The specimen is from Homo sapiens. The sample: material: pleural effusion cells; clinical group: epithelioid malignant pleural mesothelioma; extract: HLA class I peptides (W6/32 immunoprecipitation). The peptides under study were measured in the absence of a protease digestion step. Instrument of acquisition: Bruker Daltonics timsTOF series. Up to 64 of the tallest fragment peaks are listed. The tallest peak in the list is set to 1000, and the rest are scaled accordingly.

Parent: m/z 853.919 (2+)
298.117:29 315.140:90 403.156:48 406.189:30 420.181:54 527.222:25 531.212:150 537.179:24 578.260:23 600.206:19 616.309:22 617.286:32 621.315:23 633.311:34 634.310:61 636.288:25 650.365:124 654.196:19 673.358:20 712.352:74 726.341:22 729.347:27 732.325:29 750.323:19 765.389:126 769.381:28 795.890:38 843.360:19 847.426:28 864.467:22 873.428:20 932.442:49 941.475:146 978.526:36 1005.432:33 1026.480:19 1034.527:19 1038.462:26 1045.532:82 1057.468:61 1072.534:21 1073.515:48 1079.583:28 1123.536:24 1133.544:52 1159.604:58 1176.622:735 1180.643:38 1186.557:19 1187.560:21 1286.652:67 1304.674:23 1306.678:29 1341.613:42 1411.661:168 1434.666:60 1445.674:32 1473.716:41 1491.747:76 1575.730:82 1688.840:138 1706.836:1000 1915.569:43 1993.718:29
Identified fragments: {"y6": 650.365, "y7": 765.389, "y8": 864.467, "y9": 978.526, "y10": 1079.583, "y11": 1176.622, "y12": 1304.674, "b3": 403.156, "b4": 531.212, "b6": 729.347, "b7": 843.360, "b9": 1057.468, "b14": 1575.730, "y8-NH3": 847.426, "y11-NH3": 1159.604, "y12-H2O": 1286.652, "y13-NH3": 1473.716, "b13-NH3": 1445.674, "parent": 1706.836}
First choice: SEWQPTNVDGKGYLL, probability 99%
Modified residues: none | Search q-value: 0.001